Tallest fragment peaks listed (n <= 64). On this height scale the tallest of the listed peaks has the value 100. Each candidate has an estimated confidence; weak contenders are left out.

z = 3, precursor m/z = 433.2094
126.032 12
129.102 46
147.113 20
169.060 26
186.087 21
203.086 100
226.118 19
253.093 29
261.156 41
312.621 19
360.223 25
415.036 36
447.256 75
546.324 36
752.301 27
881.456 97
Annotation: y1 +K at 147.113, y2 +N at 261.156, y3 +V at 360.223, y4 +S at 447.256, y5 +V at 546.324, b2 +GQ at 186.087, b6++ at 312.621, b7 +Q at 752.301, y1-H2O at 129.102, b2-NH3 at 169.060, int(DH) at 253.093
Proposed peptides:
#1 GQDHEGQVSVNK (very strong, 99%)
Mods: none | Chemical formula: C52H84N18O21 | Calculated monoisotopic mass: 1296.6058 Da | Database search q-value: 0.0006 | From protein: Uncharacterized protein (A0A913X2H0) | Species: Exaiptasia diaphana | Measured neutral mass: 1296.606 Da | Residues whose order the peaks leave open: G1-Q2, D3-G6

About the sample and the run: The sample was obtained from Exaiptasia diaphana. Conditions of this sample: material: whole anemones; extract: TiO2 phosphopeptide enrichment after high pH fractionation. Enzyme: trypsin. Peaks come from MaxQuant's processed lists, in which most multiply charged fragments are given as 1+.